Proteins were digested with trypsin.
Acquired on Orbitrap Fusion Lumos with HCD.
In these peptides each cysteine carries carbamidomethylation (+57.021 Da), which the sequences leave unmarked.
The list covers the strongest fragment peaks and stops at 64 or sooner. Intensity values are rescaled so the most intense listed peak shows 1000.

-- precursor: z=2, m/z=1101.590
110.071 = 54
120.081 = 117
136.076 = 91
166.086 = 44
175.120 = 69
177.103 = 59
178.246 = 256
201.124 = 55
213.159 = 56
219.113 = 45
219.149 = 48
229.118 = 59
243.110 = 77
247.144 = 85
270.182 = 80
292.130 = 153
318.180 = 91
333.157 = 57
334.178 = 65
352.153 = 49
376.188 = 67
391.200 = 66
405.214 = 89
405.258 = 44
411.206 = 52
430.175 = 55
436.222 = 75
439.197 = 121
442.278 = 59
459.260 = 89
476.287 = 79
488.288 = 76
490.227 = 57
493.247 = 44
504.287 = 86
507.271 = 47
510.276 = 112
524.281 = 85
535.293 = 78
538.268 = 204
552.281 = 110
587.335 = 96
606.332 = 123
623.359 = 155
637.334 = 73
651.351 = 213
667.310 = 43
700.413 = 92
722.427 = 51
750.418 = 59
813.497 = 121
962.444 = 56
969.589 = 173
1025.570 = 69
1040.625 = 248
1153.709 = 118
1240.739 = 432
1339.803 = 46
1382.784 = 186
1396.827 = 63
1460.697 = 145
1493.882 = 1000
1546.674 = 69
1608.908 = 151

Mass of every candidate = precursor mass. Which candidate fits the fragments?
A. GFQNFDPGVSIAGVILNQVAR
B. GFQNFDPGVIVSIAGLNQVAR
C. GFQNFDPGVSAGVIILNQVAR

Candidate A.

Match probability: 0.99
Identified fragments: 120.081 imm F | 175.120 y1 | 177.103 a2 | 201.124 internal SI | 213.159 internal VI | 243.110 internal QN | 270.182 internal GVI | 333.157 b3 | 430.175 b4-NH3 | 587.335 y5 | 700.413 y6 | 813.497 y7 | 962.444 b9 | 969.589 y9 | 1040.625 y10 | 1153.709 y11 | 1240.739 y12 | 1339.803 y13 | 1396.827 y14 | 1493.882 y15 | 1608.908 y16